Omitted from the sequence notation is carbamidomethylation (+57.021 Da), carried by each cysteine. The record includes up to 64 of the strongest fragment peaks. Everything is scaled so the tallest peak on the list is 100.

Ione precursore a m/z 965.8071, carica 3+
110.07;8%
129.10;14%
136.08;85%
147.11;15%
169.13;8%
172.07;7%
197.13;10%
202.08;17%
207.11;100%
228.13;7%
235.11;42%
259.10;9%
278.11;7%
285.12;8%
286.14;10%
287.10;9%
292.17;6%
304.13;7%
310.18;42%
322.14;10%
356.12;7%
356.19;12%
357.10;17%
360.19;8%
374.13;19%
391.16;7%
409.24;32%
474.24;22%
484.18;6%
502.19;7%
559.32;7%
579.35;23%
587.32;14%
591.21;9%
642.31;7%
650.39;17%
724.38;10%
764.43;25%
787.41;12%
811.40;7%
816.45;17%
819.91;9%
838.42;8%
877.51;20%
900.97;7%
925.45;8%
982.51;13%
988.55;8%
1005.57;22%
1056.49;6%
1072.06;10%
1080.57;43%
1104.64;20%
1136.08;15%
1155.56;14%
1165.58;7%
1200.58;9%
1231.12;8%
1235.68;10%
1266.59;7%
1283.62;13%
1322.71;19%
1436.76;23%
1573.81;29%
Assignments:
147.11  y1 +K
310.18  y2 +Y
409.24  y3 +V
579.35  y5 +GI
650.39  y6 +A
764.43  y7 +N
877.51  y8 +L
1005.57  y9 +Q
1104.64  y10 +V
1235.68  y11 +M
1322.71  y12 +S
1436.76  y13 +N
1573.81  y14 +H
787.41  y14²⁺
900.97  y16²⁺ +NI
982.51  y17²⁺ +Y
1080.57  y19²⁺ +PV
235.11  b2 +AY
322.14  b3 +S
129.10  y1-H2O
292.17  y2-H2O
988.55  y9-NH3
1072.06  y19-NH3²⁺
1136.08  y20-NH3²⁺
304.13  b3-H2O
591.21  b6-NH3
207.11  a2
169.13  internal-PV-CO
172.07  internal-NG
197.13  internal-PV
202.08  internal-SN
228.13  internal-NI
259.10  internal-SNG
278.11  internal-YN
287.10  internal-NGD
356.19  internal-QLN
360.19  internal-PVY
374.13  internal-SNGD
474.24  internal-PVYN
587.32  internal-PVYNI
724.38  internal-PVYNIH
110.07  immonium H
136.08  immonium Y
Likeliest peptide: AYSNGDQPVYNIHNSMVQLNAGIVYK
Estimated confidence: 0.99
PTMs: none
Calculated monoisotopic mass: 2894.4021 Da
Mass error: -0.9 ppm
Intensity explained: 82%
Bonds covered: 18 of 25
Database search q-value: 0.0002
Neutral mass: 2894.399 Da

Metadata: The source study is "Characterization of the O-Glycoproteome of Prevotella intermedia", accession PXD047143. This sample is of Prevotella intermedia ATCC 25611 = DSM 20706 origin. Recorded for this sample: strain: ATCC 25611. Digestion of the proteins employed trypsin. Instrument of acquisition: Orbitrap Fusion Lumos.